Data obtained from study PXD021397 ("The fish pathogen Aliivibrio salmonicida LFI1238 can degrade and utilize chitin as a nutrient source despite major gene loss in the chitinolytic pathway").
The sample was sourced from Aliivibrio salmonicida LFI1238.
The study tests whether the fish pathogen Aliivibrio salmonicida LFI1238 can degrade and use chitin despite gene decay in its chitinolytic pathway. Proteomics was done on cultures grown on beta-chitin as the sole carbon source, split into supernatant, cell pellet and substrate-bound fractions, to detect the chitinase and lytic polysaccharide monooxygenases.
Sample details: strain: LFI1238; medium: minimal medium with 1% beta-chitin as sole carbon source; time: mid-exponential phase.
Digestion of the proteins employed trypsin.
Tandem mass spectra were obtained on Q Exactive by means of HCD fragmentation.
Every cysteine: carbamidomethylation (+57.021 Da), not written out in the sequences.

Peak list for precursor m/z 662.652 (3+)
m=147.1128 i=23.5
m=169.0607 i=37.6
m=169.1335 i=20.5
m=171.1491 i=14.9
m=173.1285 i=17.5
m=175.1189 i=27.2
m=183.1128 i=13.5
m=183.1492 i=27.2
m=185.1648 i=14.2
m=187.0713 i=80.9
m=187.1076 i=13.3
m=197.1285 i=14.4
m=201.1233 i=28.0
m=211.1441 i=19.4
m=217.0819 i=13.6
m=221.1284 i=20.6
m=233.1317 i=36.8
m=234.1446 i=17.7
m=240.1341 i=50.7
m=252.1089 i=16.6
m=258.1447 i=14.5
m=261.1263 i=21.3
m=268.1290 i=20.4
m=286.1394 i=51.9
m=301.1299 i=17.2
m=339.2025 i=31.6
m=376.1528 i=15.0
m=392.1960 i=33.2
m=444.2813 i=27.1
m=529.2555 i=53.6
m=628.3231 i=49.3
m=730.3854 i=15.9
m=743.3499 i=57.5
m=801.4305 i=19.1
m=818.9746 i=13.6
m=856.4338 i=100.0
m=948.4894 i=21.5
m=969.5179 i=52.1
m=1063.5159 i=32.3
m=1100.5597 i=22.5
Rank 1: EGVVTDNGNMILDVHNMK
Conf.: firm, 99%
Other possibilities: none close
Cleavages seen: 10 of 17
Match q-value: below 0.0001
Species: Aliivibrio salmonicida
Order not fixed by the main ion series: E1-G2, V4-N9, N16-M17
Peak assignments: y7 (856.4338) | b2 (187.0713) | y6 (743.3499) | y4 (529.2555) | y8 (969.5179) | b3 (286.1394) | y5 (628.3231) | b2-H2O (169.0607) | y3 (392.1960) | VT internal (201.1233) | y1 (147.1128) | y9 (1100.5597) | y2-NH3 (261.1263) | b3-H2O (268.1290) | VT-CO internal (173.1285) | HN internal (252.1089) | a3 (258.1447) | TD internal (217.0819) | VT-H2O internal (183.1128)